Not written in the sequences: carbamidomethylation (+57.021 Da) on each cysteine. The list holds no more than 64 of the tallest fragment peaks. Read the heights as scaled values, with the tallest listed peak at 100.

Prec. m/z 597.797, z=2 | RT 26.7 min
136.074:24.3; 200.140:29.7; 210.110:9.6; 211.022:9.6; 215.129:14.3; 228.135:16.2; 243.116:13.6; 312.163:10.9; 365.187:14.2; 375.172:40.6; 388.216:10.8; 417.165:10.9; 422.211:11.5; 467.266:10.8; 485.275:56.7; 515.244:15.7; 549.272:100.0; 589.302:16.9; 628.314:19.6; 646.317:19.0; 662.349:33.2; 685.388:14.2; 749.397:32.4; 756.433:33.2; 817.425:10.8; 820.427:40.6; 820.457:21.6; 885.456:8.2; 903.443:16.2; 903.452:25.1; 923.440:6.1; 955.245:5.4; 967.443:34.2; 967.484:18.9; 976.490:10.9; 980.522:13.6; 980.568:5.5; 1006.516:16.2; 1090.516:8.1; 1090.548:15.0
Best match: NLM(ox)ASLPSM(ox)AK (very strong)
Modified residues: oxidation on M3 and oxidation on M9; Chemical formula: C49H87N13O17S2; Calculated monoisotopic mass: 1193.5784 Da; Matched intensity: 51%; Measured neutral mass: 1193.579 Da
Annotation:
200.140 → a2
228.135 → b2
365.187 → y3
375.172 → b3
485.275 → y5-CH4SO
549.272 → y5
628.314 → b6-H2O
646.317 → b6
662.349 → y6
685.388 → y7-CH4SO
749.397 → y7
820.427 → y8

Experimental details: The proteins had been digested by trypsin. Tandem mass spectra were obtained on TripleTOF 5600.